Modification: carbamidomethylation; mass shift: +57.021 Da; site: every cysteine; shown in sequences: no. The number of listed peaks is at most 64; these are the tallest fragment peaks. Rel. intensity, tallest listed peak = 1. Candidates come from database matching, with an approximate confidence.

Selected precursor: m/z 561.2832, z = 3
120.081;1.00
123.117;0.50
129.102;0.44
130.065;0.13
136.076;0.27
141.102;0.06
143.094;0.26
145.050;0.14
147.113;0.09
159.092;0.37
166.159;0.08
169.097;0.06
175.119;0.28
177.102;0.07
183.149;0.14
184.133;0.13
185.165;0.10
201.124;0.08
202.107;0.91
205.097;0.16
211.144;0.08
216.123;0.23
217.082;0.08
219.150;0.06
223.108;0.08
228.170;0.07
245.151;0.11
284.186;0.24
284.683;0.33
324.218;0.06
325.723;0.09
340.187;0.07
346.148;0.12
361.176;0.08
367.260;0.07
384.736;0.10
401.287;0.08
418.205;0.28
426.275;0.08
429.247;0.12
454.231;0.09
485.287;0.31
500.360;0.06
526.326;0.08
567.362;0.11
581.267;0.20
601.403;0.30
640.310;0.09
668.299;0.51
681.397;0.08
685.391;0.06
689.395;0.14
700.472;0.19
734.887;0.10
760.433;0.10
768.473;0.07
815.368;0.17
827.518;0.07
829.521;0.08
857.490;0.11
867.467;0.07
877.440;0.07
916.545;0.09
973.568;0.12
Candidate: KVPLENWFSYGGER
Certainty: high, 99%
Other possibilities: n/a
Formula: C78H112N20O22; Precursor error: +1.0 ppm; Explained intensity: 33%; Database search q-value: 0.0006; Protein match: Phosphoadenylyl-sulfate reductase (Thioredoxin) (Esi_0274_0029, D7FUM6); Position in protein: 277-290; Species: Ectocarpus siliculosus; Precursor neutral mass: 1680.828 Da; Order not fixed by the main ion series: K1-V2, P3-N6, G11-E13
Peak identities: 120.081 = Imm-F, 136.076 = Imm-Y, 159.092 = Imm-W, 175.119 = y1, 211.144 = b2-NH3, 228.170 = b2, 340.187 = int(PLE), 418.205 = y4, 454.231 = int(PLEN), 581.267 = y5, 640.310 = int(PLENW), 668.299 = y6, 681.397 = b6, 815.368 = y7, 867.467 = b7
Likely interfering peptide: FGSEVTVLIR/2 at m/z 560.82, with 205.097 = b2, 401.287 = y3, 601.403 = y5, 700.472 = y6, 916.545 = y8, 973.568 = y9

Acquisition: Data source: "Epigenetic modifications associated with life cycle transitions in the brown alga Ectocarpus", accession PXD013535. Sampled organism(s): Ectocarpus siliculosus. The sample: strain: Ec32; material: histones from isolated nuclei; extract: acid-extracted histones, SDS-PAGE gel band, protease digest. The peptides result from digestion with trypsin. Mass spectrometer Q Exactive HF-X, fragmentation HCD.